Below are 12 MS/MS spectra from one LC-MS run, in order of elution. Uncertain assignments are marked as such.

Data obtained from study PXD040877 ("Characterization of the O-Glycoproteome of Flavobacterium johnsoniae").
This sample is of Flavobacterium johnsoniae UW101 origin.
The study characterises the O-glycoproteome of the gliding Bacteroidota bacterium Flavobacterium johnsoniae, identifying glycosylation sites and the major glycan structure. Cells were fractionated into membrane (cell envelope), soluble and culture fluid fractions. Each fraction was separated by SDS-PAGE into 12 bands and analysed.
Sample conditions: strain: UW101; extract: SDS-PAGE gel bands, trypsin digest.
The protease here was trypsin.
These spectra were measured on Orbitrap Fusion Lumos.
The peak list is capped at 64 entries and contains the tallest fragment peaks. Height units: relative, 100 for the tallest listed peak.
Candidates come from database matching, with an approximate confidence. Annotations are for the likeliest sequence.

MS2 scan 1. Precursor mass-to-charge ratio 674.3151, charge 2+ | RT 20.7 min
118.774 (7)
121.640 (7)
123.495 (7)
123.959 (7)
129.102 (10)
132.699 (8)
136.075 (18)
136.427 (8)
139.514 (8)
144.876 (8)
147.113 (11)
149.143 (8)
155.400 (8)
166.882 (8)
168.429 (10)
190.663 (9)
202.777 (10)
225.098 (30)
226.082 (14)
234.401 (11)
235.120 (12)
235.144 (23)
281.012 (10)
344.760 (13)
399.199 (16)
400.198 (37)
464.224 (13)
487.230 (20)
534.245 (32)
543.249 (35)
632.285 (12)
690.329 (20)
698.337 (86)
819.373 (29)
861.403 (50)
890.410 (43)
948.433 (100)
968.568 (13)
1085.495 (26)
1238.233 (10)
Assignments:
y7	948.433
y5	698.337
y6	861.403
b3	400.198
y8²⁺	543.249
y8-H2O²⁺	534.245
internal HS	225.098
y8	1085.495
a2	235.144
b4	487.230
Imm-Y	136.075
y3	464.224
b5-H2O	632.285
internal PH	235.120
Peptide matches:
#1 YVHSYPHSW(+15.99)R (favoured, 70%)

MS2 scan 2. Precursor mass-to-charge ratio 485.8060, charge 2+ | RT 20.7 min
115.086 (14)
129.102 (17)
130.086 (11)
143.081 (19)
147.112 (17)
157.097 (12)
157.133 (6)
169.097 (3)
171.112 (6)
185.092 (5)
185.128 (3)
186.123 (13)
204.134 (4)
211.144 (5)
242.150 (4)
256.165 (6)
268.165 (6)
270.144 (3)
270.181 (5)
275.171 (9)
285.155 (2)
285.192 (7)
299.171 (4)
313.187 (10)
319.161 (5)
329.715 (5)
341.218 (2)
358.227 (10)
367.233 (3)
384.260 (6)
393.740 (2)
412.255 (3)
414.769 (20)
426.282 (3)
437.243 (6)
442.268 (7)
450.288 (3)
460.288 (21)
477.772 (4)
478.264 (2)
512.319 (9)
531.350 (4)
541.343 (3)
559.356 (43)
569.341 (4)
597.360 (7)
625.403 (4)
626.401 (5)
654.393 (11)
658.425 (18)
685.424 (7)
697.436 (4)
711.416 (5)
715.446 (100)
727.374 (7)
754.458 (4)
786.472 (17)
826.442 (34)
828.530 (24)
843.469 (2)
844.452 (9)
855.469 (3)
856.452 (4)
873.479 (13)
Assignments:
y7	715.446
y5	559.356
y8	828.530
y4	460.288
y8²⁺	414.769
b2	143.081
y6	658.425
y1-H2O	129.102
y1	147.112
a2	115.086
y2-H2O	186.123
internal GV	157.097
y1-NH3	130.086
y7²⁺	358.227
b4	313.187
y3	275.171
a4	285.192
internal AL-CO	157.133
b3	256.165
internal LG	171.112
a5	384.260
y6²⁺	329.715
internal LGV	270.181
internal ALG	242.150
y2	204.134
y9²⁺	450.288
b5	412.255
internal AL	185.128
internal ALGV	341.218
Peptide matches:
#1 AALGVVK(+57.02)AGK (probable, 90%)

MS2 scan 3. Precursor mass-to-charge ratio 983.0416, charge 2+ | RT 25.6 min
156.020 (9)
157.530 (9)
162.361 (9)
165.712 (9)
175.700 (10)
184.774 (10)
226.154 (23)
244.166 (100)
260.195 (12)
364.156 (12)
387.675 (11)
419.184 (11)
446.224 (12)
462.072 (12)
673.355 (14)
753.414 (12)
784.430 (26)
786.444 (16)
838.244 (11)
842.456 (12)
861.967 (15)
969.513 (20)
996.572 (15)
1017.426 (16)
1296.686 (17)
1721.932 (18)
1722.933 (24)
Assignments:
y2	244.166
b7	784.430
b16+i	1722.933
y2-H2O	226.154
b9	969.513
b16	1721.932
y12	1296.686
y7	786.444
y9	996.572
y6	673.355
y4	446.224
Peptide matches:
#1 KKGNQLN(+0.98)GQPILQVSDPK (probable, 90%)

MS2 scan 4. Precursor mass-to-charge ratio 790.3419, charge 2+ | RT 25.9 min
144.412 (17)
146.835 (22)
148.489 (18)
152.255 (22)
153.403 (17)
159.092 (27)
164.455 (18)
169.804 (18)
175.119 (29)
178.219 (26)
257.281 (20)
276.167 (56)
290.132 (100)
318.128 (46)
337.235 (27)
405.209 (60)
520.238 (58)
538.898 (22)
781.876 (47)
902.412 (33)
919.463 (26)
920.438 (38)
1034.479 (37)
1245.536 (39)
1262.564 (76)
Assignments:
a2	290.132
y11	1262.564
y3	405.209
y4	520.238
y2	276.167
b2	318.128
y11-NH3	1245.536
y8	920.438
y9	1034.479
y8-H2O	902.412
y1	175.119
Imm-W	159.092
Peptide matches:
#1 MWNNNETAVN(+0.98)ETR (secure, 99%)

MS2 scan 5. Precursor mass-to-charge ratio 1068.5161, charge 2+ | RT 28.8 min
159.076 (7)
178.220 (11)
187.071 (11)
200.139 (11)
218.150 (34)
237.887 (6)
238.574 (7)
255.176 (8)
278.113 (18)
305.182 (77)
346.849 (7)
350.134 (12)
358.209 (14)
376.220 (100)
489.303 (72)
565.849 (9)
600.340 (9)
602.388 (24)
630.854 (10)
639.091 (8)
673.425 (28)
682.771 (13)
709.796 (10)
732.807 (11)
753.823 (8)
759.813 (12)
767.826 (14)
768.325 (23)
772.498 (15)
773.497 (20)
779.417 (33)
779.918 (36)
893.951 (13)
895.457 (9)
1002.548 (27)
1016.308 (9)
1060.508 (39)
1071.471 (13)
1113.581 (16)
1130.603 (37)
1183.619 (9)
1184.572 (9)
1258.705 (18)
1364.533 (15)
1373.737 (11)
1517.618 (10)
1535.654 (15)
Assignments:
y4	376.220
y3	305.182
y5	489.303
y11	1130.603
y15²⁺+i	779.918
y2	218.150
y15²⁺	779.417
y7	673.425
y10	1002.548
y6	602.388
b14²⁺+i	768.325
internal YN	278.113
y12	1258.705
y11-NH3	1113.581
y8	772.498
b12	1364.533
y4-H2O	358.209
b14²⁺	767.826
y17²⁺	893.951
b12²⁺	682.771
b3	350.134
y2-H2O	200.139
b2	187.071
b14-NH3	1517.618
a2	159.076
Peptide matches:
#1 GEYNN(+0.98)ANNKQDDVAIIASAK (uncertain, 40%)
#2 GEYNNANN(+0.98)KQDDVAIIASAK (outside chance, 30%)
#3 GEYN(+0.98)NANNKQDDVAIIASAK (outside chance, 20%)
#4 GEYNNAN(+0.98)NKQDDVAIIASAK (outside chance, 5%)
The doubt is over which residue is modified.

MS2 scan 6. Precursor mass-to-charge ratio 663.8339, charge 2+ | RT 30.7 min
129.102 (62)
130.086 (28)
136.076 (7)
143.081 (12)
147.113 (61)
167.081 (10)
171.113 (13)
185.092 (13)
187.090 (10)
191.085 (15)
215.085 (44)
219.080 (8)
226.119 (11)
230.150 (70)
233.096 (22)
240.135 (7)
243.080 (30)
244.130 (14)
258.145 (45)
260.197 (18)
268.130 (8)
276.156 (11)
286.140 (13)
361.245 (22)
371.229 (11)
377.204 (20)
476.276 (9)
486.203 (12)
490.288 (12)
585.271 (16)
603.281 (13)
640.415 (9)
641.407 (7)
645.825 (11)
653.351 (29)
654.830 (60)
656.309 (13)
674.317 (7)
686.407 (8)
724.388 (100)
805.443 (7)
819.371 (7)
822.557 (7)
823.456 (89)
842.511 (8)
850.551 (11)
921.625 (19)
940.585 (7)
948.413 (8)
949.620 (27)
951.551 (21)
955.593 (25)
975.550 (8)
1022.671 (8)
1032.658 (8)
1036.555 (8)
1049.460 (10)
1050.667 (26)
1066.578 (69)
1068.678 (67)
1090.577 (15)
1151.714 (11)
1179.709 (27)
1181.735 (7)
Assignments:
y6	724.388
y7	823.456
y9	1066.578
y1-H2O	129.102
y1	147.113
parent-H2O²⁺	654.830
b2-H2O	243.080
y5	653.351
y1-NH3	130.086
y3	361.245
a2	233.096
y8	951.551
y2	260.197
b5-H2O	585.271
internal DK	244.130
b5	603.281
b6-H2O	656.309
internal VA	171.113
b4-H2O	486.203
y4	490.288
b9-H2O	1049.460
y8²⁺	476.276
b8-H2O	948.413
b6	674.317
Imm-Y	136.076
y7-H2O	805.443
b7-H2O	819.371
Peptide matches:
#1 (+42.01)-SMDKVAYETLK (probable, 90%)

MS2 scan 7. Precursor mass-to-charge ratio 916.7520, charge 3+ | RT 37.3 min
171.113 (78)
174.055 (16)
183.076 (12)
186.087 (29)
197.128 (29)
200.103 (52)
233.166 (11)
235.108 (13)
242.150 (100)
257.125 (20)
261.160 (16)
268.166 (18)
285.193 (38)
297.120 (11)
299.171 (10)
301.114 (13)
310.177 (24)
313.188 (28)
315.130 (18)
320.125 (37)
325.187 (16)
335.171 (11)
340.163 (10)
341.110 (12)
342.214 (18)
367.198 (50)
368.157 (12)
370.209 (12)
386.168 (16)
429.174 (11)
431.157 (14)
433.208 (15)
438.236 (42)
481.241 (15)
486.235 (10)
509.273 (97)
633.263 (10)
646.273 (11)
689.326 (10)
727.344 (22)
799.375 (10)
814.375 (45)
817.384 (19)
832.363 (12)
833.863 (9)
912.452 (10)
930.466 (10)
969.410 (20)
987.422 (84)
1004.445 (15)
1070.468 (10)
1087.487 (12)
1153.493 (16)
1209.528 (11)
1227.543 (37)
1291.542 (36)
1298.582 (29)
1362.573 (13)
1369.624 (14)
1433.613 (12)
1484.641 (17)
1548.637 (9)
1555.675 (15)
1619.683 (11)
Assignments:
b3	242.150
y5	509.273
b2	171.113
internal AQ	200.103
y3	367.198
y4	438.236
a4	285.193
internal GDF	320.125
y11	1291.542
b14-NH3	1298.582
internal GQ	186.087
b4	313.188
y2	310.177
internal AGQ	257.125
b9	817.384
a5	342.214
internal QAD	315.130
internal AQAD	386.168
internal FL	261.160
b6-NH3	481.241
internal GDFL	433.208
b15-NH3	1369.624
internal QGD	301.114
b5	370.209
y13	1433.613
internal FL-CO	233.166
y15	1619.683
y23-H2O²⁺	1209.528
b10	930.466
b9-H2O	799.375
b10-H2O	912.452
Peptide matches:
#1 LGAAGQGDFLAQADAAGMMW(+3.99)SWAAGYK (uncertain, 40%)
#2 LGAAGQGDFLAQADAAGMMWSW(+3.99)AAGYK (uncertain, 40%)
The doubt is over which residue is modified.

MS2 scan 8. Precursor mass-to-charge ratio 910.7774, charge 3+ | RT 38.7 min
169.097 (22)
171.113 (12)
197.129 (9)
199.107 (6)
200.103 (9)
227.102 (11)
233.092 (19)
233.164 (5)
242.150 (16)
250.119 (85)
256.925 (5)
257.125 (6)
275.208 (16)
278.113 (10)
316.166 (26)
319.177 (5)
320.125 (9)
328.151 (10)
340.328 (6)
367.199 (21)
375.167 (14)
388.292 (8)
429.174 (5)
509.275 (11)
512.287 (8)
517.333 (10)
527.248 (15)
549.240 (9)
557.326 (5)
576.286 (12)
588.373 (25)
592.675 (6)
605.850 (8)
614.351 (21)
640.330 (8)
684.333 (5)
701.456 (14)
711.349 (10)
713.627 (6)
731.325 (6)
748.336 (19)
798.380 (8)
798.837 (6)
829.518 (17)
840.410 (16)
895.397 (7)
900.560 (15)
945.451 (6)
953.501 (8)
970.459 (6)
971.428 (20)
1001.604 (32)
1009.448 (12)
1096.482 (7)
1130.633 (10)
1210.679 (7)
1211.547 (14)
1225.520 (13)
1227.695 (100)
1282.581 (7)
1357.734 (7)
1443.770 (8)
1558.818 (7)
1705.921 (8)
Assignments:
y11	1227.695
a2	250.119
y9	1001.604
internal PAF	316.166
y5	588.373
internal PA	169.097
y11²⁺	614.351
y7	829.518
internal QI	242.150
y2	275.208
y8	900.560
internal PETAQ	527.248
y6	701.456
b3	375.167
internal PAFLM(+15.99)	576.286
internal EP	227.102
y10	1130.633
y4	517.333
internal PET	328.151
b2	278.113
internal AQ	200.103
internal GDF	320.125
y3	388.292
y13	1443.770
internal PETAQI	640.330
y11-NH3	1210.679
internal EP-CO	199.107
b4-NH3	429.174
Peptide matches:
#1 NYPAFLM(+15.99)GDFNSEPETAQIAEIKK with an M+1 precursor (secure, 98%)

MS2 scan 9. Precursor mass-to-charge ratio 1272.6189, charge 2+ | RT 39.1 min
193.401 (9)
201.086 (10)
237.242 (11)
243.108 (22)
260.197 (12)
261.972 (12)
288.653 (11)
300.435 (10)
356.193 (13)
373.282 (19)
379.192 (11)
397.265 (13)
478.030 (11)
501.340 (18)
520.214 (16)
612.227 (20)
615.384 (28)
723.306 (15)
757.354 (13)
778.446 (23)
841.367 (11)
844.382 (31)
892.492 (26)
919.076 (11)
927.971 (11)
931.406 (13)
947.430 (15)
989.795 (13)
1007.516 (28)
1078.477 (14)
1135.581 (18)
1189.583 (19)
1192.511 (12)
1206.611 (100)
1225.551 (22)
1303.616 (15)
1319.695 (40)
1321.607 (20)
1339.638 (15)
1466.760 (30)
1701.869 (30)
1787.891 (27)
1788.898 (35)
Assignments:
y10	1206.611
y11	1319.695
y15+i	1788.898
b8	844.382
y12	1466.760
y8	1007.516
y5	615.384
y15	1787.891
y7	892.492
y6	778.446
b11	1225.551
internal NQ	243.108
b6-NH3	612.227
b12-NH3	1321.607
y10-NH3	1189.583
y3	373.282
y4	501.340
y9	1135.581
internal NYNQ	520.214
b10	1078.477
b7	757.354
b9	931.406
internal NQL	356.193
y2	260.197
Peptide matches:
#1 GIDDNNKSSFFIAQDNYNQLLK (secure, 99%)

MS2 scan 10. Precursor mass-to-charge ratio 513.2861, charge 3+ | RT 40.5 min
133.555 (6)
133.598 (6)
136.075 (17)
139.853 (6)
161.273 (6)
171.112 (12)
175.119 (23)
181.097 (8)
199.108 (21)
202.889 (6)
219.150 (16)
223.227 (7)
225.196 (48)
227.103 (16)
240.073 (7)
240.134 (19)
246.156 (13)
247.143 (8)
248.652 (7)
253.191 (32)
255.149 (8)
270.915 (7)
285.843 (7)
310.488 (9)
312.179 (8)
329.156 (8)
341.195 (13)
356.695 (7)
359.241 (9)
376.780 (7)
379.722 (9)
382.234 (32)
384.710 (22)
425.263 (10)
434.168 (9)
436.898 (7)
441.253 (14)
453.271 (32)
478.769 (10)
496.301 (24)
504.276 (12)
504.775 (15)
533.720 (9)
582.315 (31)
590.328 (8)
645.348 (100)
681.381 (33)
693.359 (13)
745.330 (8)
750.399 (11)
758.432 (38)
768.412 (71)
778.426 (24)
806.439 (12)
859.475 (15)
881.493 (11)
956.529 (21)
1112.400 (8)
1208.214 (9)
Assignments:
y5	645.348
a2	225.196
y6	758.432
b3	382.234
b4	453.271
b2	253.191
b5	582.315
y1	175.119
y8	956.529
internal PT	199.108
Imm-Y	136.075
internal EP	227.103
y7	859.475
internal IG	171.112
y8²⁺	478.769
y3	425.263
y6²⁺	379.722
internal PT-H2O	181.097
y2	312.179
Peptide matches:
#1 (+26.02)-ILEAEPTIGYIHR (probable, 90%)

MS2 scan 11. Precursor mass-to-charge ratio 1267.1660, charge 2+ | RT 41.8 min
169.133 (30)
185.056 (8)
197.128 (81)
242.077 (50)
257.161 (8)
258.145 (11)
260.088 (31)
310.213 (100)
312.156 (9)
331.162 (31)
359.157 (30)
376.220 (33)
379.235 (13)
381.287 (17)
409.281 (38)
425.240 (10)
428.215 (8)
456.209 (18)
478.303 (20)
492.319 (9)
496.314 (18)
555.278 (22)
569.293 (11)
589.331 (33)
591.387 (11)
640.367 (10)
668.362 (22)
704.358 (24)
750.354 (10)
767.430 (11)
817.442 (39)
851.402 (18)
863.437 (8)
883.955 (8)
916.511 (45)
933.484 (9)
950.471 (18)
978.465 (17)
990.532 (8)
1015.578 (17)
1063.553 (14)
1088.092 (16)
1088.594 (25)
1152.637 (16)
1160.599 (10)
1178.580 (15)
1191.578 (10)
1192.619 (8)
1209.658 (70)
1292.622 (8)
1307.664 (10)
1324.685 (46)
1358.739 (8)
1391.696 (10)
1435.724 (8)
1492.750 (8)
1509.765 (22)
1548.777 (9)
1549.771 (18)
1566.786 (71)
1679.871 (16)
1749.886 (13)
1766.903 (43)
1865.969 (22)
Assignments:
internal PVI	310.213
internal VP	197.128
y15	1566.786
b13	1209.658
b3-H2O	242.077
b14	1324.685
y8	916.511
y17	1766.903
y7	817.442
internal VPVI	409.281
y3	376.220
y5	589.331
a4	331.162
b3	260.088
b4	359.157
internal VP-CO	169.133
y21²⁺+i	1088.594
y6	704.358
b7	668.362
y14	1509.765
b6	555.278
y18	1865.969
b5	456.209
internal PVIVS	496.314
y15-NH3	1549.771
y9	1015.578
y10	1152.637
y21²⁺	1088.092
y16	1679.871
y17-NH3	1749.886
b8	767.430
y2-NH3	258.145
a7	640.367
y18²⁺	933.484
y15-H2O	1548.777
y13-NH3	1435.724
y17²⁺	883.955
b2-H2O	185.056
a5	428.215
y14-NH3	1492.750
y2-H2O	257.161
b13-NH3	1192.619
Peptide matches:
#1 DSGVPVIVSIGGQN(+0.98)GHVVLDNVTQK (secure, 99%)

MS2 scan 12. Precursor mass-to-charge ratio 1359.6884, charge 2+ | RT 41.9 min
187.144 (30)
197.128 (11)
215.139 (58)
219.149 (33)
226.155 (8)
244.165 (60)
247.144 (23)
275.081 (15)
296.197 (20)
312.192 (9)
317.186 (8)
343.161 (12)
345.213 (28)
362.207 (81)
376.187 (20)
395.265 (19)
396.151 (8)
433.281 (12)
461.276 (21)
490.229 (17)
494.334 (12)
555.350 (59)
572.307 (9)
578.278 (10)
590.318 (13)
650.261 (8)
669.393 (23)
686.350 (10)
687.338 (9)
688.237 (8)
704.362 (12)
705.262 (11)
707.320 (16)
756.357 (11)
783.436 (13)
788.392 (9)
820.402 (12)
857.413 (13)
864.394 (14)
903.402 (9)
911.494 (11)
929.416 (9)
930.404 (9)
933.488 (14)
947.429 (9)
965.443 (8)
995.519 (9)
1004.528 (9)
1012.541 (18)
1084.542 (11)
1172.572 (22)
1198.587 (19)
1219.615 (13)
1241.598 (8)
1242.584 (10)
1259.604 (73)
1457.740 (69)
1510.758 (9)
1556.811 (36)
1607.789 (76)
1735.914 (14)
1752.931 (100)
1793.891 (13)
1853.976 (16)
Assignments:
y16	1752.931
b3	362.207
y11	1259.604
y13	1457.740
y2	244.165
y5	555.350
b2	215.139
y14	1556.811
internal FV-CO	219.149
a2	187.144
y3	345.213
y6	669.393
internal FV	247.144
y10	1172.572
b4	461.276
internal PVV	296.197
internal FVE	376.187
internal PVVV	395.265
y9	1012.541
internal FVEN	490.229
y17	1853.976
internal NC(+57.02)	275.081
b7	864.394
y16-NH3	1735.914
y7	783.436
b5	590.318
b6	704.362
internal VEN	343.161
a4	433.281
internal PVVVV	494.334
b2-H2O	197.128
y8	911.494
b6-H2O	686.350
y11-NH3	1242.584
b6-NH3	687.338
b5-H2O	572.307
b8-H2O	947.429
y9-NH3	995.519
internal PLT	312.192
y2-H2O	226.155
y11-H2O	1241.598
b8	965.443
Peptide matches:
#1 TIFVENC(+57.02)TPVVVVSC(+57.02)TQNNPLTPK with an M+1 precursor (secure, 99%)